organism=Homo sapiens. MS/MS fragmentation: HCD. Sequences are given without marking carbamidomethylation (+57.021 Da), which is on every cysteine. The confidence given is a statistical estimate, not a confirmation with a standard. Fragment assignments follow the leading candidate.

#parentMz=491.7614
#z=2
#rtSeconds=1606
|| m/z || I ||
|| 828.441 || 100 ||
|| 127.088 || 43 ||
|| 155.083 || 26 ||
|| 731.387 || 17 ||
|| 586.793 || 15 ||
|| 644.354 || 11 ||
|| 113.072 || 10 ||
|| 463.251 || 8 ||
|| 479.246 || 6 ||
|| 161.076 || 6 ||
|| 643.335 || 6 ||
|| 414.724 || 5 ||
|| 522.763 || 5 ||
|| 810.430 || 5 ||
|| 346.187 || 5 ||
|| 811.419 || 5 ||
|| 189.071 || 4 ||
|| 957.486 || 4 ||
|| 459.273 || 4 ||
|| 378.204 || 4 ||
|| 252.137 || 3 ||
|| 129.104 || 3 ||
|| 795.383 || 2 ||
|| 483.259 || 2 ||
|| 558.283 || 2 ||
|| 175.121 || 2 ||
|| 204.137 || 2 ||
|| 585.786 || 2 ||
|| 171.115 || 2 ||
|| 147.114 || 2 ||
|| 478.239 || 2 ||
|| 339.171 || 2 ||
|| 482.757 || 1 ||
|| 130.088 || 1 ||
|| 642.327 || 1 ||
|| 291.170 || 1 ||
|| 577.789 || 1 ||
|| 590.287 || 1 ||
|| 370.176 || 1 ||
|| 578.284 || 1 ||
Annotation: 175.12 (y1 +R); 346.19 (y3 +GN); 459.27 (y4 +I); 644.35 (y6 +GQ); 731.39 (y7 +S); 828.44 (y8 +P); 414.72 (y8(2+)); 463.25 (y9(2+) +P); 155.08 (b2 +GP); 252.14 (b3 +P); 339.17 (b4 +S); 810.43 (y8-18); 811.42 (y8-17); 127.09 (a2); 482.76 (prec-18(2+)); 171.12 (IG internal); 370.18 (PSGQ internal); 483.26 (PSGQI internal)
Proposed peptide: GPPSGQIGNR
Estimated probability: 99%
Lower-ranked matches: nothing close
PTMs: none | Chemical formula: C40H67N15O14 | Monoisotopic mass: 981.4992 Da | Precursor error: +9.2 ppm | Intensity explained: 75% | Cleavages seen: 7 of 9 | Source protein: Protein FAM219B (FAM219B, Q5XKK7) | Protein positions: 32-41 | Organism: Homo sapiens | Order taken from the database: G5-Q6, G8-N9